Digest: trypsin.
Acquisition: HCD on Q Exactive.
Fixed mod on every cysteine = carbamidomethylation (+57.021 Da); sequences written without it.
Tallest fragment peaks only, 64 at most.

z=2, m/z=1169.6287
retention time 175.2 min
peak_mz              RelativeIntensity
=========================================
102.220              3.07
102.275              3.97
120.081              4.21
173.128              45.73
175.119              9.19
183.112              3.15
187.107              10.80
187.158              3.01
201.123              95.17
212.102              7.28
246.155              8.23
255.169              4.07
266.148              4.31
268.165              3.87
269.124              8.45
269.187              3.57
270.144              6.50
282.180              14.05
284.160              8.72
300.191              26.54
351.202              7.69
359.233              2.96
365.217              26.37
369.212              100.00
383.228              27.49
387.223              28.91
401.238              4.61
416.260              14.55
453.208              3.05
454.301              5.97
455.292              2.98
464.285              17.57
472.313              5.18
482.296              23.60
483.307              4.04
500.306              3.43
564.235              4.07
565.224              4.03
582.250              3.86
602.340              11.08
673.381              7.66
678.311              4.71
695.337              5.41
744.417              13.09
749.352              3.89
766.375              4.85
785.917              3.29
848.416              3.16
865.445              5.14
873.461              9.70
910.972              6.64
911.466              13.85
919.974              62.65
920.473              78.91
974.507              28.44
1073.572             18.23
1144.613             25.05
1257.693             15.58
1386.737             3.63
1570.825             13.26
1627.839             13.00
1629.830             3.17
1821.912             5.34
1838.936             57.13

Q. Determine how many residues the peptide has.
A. It has 23 residues.

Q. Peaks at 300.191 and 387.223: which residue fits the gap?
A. Spacing 87.032 -> serine (S), residue mass 87.032.

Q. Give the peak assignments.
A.
y1 +R: 175.119
y2 +A: 246.155
y4 +GL: 416.260
y5 +W: 602.340
y6 +A: 673.381
y7 +A: 744.417
y8 +E: 873.461
y9 +T: 974.507
y10 +V: 1073.572
y11 +A: 1144.613
y12 +L: 1257.693
y13 +E: 1386.737
y15 +PS: 1570.825
y15^2: 785.917
y16 +G: 1627.839
y18 +PN: 1838.936
y18^2: 919.974
b2 +TV: 201.123
b3 +V: 300.191
b4 +S: 387.223
b5 +I: 500.306
y18-NH3: 1821.912
y18-H2O^2: 910.972
y18-NH3^2: 911.466
b2-H2O: 183.112
b3-H2O: 282.180
b4-H2O: 369.212
b5-H2O: 482.296
a2: 173.128
a5: 472.313
int(VS): 187.107
int(PN): 212.102
int(PNG): 269.124
int(PNGPS): 453.208
int(PNGPSE): 582.250
y18^2 iso1: 920.473

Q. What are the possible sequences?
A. TVVSIPNGPSELAVTEAAWGLAR
Certainty: very high, 99%
Lower-ranked matches: none close

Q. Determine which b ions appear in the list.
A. b2, b3, b4 and b5.

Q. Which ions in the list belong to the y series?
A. y1, y2, y4, y5, y6, y7, y8, y9, y10, y11, y12, y13, y15, y16 and y18.

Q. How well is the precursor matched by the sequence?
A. The expected m/z is 1169.6237, making the error +4.3 ppm.

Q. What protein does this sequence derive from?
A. Fructose-bisphosphate aldolase (LOC112279073, A0A2K1L1Z3), residues 183 to 205; the same sequence is also encoded elsewhere (other genes: 2).